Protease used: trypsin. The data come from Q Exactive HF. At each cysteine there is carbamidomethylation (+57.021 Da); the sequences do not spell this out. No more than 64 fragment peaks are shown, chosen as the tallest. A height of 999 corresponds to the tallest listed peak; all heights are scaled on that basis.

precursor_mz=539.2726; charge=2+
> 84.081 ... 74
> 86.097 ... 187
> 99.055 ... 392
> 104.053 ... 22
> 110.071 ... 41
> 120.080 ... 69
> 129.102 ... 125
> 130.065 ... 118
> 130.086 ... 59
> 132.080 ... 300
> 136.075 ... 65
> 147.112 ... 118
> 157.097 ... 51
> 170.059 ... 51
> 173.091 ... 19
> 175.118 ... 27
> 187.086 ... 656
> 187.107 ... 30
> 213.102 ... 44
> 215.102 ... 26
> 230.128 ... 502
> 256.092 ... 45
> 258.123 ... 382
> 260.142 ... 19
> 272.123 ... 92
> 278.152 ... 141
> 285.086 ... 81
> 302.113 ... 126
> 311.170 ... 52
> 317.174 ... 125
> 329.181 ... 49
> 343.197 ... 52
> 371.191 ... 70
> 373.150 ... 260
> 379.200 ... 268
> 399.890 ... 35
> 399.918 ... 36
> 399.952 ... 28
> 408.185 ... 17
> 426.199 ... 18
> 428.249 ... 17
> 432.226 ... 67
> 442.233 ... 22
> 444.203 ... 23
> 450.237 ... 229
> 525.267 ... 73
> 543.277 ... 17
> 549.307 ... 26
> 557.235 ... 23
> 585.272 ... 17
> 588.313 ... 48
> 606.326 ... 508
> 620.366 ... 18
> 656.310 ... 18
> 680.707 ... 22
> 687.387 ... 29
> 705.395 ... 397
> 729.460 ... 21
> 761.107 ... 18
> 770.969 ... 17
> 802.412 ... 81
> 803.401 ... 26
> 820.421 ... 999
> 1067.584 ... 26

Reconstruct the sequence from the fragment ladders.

The precursor ion (m/z 539.2726, charge 2+) has a neutral mass of 1076.531 Da.

The y ions, taken from the C-terminus, build up from water plus a proton (19.018):
y1 147.112: +128.094 = K
y2 278.152: +131.040 = M
y3 379.200: +101.048 = T
y4 450.237: +71.037 = A
y5 549.307: +99.070 = V
y6 606.326: +57.019 = G
y7 705.395: +99.069 = V
y8 820.421: +115.026 = D
What remains between the final y ion and the whole peptide (MH+)? 257.12 = tentatively A + W, or E + Q, order unknown

The b series goes from the N-terminus, and its starting value is a proton (1.007):
b2 258.123: +257.116 = tentatively A + W, or E + Q, order unknown
b3 373.150: +115.027 = D

Putting the steps together: <257.116>DVGVATMK. This is not a full sequence.

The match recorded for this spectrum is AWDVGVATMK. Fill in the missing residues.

Gap 257.116 -> AW (257.116)
Calculated mass 1076.532 Da; observed 1076.531 Da.

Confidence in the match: confident
Marked peaks: 820.421: y8; 606.326: y6; 230.128: a2; 705.395: y7; 258.123: b2; 379.200: y3; 373.150: b3; 450.237: y4; 278.152: y2; 302.113: int. WD; 129.102: y1-18; 147.112: y1; 272.123: int. DVG; 802.412: y8-18; 84.081: immonium K-17; 371.191: int. DVGV; 432.226: y4-18; 130.086: y1-17; 157.097: int. VG; 329.181: int. GVAT; 588.313: y6-18; 187.107: int. DV-28; 687.387: y7-18; 549.307: y5; 803.401: y8-17; 215.102: int. DV; 104.053: immonium M; 260.142: y2-18; 173.091: int. AT